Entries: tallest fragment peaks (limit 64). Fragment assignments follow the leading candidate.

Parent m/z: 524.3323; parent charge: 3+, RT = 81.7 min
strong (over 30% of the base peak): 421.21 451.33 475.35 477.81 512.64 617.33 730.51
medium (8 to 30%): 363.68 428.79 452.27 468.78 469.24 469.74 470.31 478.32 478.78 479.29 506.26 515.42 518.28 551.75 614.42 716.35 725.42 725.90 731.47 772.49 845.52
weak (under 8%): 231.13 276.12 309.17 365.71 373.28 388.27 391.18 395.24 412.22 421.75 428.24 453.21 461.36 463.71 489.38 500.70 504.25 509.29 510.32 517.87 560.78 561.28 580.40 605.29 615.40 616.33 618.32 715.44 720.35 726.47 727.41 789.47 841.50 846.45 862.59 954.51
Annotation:
- y1 +K(tmtpro), 451.33
- y2 +Y, 614.42
- y3 +L, 727.41
- y4 +N, 841.50
- y4++, 421.21
- y5++ +N, 478.32
- b4, 730.51
- a2, 475.35
- y1 isotope, 452.27
- y2 isotope, 615.40
- b4 isotope, 731.47
Candidate sequences:
#1 (tmtpro)-VVLNNLYK(tmtpro): confident
PTMs: a TMTpro tag on the N-terminus and a TMTpro tag on K8; Chemical formula: C61[13C]14H125N13[15N]4O18; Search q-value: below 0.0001; Protein: DNA gyrase subunit A (gyrA, A0ABY3WC00); Stretches of unproven order: V1-L3

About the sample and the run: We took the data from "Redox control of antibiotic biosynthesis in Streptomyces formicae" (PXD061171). Species of origin: Streptomyces formicae. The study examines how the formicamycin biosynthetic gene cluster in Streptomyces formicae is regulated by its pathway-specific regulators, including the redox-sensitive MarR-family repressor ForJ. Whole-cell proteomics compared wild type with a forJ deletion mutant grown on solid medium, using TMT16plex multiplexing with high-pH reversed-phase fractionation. Sample details: material: whole-cell biomass; medium: SFM agar; time: 5 days growth. Cleaved with trypsin. Recorded with CID fragmentation (instrument: Orbitrap Eclipse). Fragment masses are of low resolution, good to about 0.5 m/z.